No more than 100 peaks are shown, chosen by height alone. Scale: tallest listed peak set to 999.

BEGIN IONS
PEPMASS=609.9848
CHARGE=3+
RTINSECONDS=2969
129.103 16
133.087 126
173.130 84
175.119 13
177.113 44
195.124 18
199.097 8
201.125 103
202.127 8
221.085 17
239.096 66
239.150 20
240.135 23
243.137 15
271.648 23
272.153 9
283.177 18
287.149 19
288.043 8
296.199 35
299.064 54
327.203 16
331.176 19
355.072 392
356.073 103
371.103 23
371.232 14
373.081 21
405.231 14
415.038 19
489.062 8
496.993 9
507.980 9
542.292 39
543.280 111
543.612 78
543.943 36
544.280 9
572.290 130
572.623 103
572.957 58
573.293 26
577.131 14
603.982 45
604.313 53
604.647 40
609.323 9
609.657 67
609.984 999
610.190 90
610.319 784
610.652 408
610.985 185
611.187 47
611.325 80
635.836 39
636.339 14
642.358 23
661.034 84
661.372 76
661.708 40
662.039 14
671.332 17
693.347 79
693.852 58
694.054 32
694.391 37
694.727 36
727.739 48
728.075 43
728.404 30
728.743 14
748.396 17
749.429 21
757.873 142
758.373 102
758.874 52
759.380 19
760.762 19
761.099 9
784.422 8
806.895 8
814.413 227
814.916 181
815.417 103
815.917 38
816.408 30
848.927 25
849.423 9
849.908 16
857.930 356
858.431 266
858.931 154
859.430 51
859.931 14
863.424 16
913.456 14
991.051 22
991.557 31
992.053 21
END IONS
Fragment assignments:
173.13 a2
175.12 y1
201.13 b2
202.13 b2+i
243.14 internal LE
271.65 y4²⁺
272.15 y4²⁺+i
296.20 b3-H2O
371.23 internal KEL
405.23 y3
542.29 y4
543.28 y13³⁺
543.61 y13³⁺+i
543.94 y13³⁺+2i
544.28 y13³⁺+3i
572.29 y14³⁺
572.62 y14³⁺+i
572.96 y14³⁺+2i
573.29 y14³⁺+3i
603.98 prec-H2O³⁺
604.31 prec-H2O³⁺+i
604.65 prec-H2O³⁺+2i
609.98 prec³⁺
610.32 prec³⁺+i
610.65 prec³⁺+2i
610.99 prec³⁺+3i
635.84 y10²⁺
636.34 y10²⁺+i
671.33 y5
693.35 y11²⁺
693.85 y11²⁺+i
757.87 y12²⁺
758.37 y12²⁺+i
758.87 y12²⁺+2i
759.38 y12²⁺+3i
784.42 y6
814.41 y13²⁺
814.92 y13²⁺+i
815.42 y13²⁺+2i
815.92 y13²⁺+3i
848.93 y14-H2O²⁺
849.42 y14-H2O²⁺+i
857.93 y14²⁺
858.43 y14²⁺+i
858.93 y14²⁺+2i
859.43 y14²⁺+3i
913.46 y7
Proposed sequence: ISLEDTQKELEHMVR, probability 0.99
Mods: none; Molecular formula: C77H130N22O27S; Calculated monoisotopic mass: 1826.9196 Da; Precursor mass error: +7.1 ppm; Share of listed intensity explained: 72%; Cleavages seen: 11 of 14; Protein: D-aminoacyl-tRNA deacylase 1 (DTD1, Q8TEA8); Protein's organism: Homo sapiens; Measured neutral mass: 1826.933 Da; Order not shown by the fragments: T6-K8, M13-V14

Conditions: Taxonomy: Homo sapiens. Dissociation method: HCD.